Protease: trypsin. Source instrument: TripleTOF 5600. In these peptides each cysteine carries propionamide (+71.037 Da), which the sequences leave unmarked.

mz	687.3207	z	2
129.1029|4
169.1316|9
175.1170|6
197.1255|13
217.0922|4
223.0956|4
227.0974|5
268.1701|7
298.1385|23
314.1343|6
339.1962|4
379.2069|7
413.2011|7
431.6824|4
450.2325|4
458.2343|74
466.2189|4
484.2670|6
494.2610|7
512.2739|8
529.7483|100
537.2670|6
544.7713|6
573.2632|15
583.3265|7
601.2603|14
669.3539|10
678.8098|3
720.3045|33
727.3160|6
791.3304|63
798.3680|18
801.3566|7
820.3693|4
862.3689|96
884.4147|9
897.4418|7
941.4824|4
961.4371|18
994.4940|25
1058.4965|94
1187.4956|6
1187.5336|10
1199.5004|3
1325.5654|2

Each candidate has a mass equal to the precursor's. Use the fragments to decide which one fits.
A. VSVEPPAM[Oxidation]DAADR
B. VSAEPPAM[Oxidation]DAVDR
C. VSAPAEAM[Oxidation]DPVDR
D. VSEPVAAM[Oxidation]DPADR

Answer: D
Matched ions (b and y): 5 for A, 2 for B, 2 for C and 13 for D.

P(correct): 99%
What each peak is: 529.7483 y10 2+; 862.3689 y8; 1058.4965 y10; 458.2343 y4; 791.3304 y7; 720.3045 y6; 994.4940 y10-CH4SO; 298.1385 b3-H2O; 798.3680 y8-CH4SO; 961.4371 y9; 573.2632 y5; 601.2603 internal PVAAM[Oxidation]D; 1187.5336 y11; 512.2739 b5; 413.2011 b4; 494.2610 b5-H2O; 897.4418 y9-CH4SO; 314.1343 internal SEP; 175.1170 y1; 431.6824 y8 2+; 678.8098 precursor-NH3 2+